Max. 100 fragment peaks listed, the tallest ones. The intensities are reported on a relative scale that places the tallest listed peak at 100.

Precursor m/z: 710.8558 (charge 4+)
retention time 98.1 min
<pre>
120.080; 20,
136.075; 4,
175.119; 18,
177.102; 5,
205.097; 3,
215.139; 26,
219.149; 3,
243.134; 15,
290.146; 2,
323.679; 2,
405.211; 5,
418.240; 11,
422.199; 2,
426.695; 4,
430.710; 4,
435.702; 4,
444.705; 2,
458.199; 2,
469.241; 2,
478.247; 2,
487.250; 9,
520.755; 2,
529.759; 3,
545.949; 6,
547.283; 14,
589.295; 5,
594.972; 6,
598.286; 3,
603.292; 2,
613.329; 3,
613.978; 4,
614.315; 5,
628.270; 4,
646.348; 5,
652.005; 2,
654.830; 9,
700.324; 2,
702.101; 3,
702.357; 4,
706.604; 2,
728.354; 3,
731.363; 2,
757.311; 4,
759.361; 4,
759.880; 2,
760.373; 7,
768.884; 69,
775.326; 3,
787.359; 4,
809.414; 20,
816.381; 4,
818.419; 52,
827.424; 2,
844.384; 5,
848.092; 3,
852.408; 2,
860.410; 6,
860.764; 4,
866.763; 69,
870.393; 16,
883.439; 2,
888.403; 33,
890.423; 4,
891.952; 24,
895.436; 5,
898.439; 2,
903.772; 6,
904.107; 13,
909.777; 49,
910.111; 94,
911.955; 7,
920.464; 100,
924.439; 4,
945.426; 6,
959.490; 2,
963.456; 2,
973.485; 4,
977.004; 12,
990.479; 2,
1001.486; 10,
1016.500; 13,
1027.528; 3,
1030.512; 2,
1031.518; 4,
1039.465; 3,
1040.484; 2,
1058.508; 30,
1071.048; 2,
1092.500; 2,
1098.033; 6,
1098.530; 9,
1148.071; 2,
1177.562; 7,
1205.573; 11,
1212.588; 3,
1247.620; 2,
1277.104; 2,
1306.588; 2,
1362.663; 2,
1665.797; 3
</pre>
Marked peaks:
- 120.080: imm(F)
- 136.075: imm(Y)
- 175.119: y1
- 177.102: int(GF-CO)
- 205.097: int(GF)
- 215.139: a2
- 243.134: b2
- 290.146: y2
- 323.679: y5++
- 405.211: y6++
- 418.240: y3
- 435.702: b8-H2O++
- 444.705: b8++
- 458.199: int(EGDR)
- 520.755: b10-H2O++
- 529.759: b10++
- 545.949: y13+++
- 547.283: y4
- 594.972: y14+++
- 598.286: y9++
- 603.292: b11++
- 613.978: y15+++
- 614.315: y15+++ iso1
- 646.348: y5
- 654.830: y10++
- 700.324: b6
- 706.604: p-NH3++++
- 759.361: a7
- 759.880: y12-H2O++
- 760.373: y12-NH3++
- 768.884: y12++
- 787.359: b7
- 809.414: y6
- 818.419: y13++
- 860.410: a8
- 866.763: y22+++
- 870.393: b8-H2O
- 883.439: y14-NH3++
- 888.403: b8
- 891.952: y14++
- 909.777: y23+++
- 910.111: y23+++ iso1
- 911.955: y15-NH3++
- 920.464: y15++
- 924.439: y7
- 977.004: y16++
- 1001.486: b9
- 1016.500: b18++
- 1027.528: y17++
- 1030.512: a10
- 1039.465: y8
- 1058.508: b10
- 1071.048: y18++
- 1098.033: b19++
- 1098.530: b19++ iso1
- 1177.562: y9-H2O
- 1205.573: b11
Call: LEGDRESTLGFVDLLRDDYVEKDR
Estimated confidence: 99%
Chemical formula: C122H194N34O44
Calculated monoisotopic mass: 2839.3988 Da
Precursor mass error: -1.7 ppm
Cleavages seen: 19 of 23
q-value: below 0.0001
Source protein: Ribulose bisphosphate carboxylase large chain (rbcL, O03042)
Position in protein: 335-358
Measured neutral mass: 2839.394 Da

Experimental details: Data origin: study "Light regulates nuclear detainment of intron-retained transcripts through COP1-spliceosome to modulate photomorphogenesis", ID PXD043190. Species sampled: Arabidopsis thaliana. Conditions of this sample: genotype: DCS2 overexpression (YFP tag); treatment: immunoprecipitation bait DCS2 (YFP tag). Enzymatic digestion was performed using trypsin. Recorded with HCD fragmentation (instrument: Orbitrap Fusion).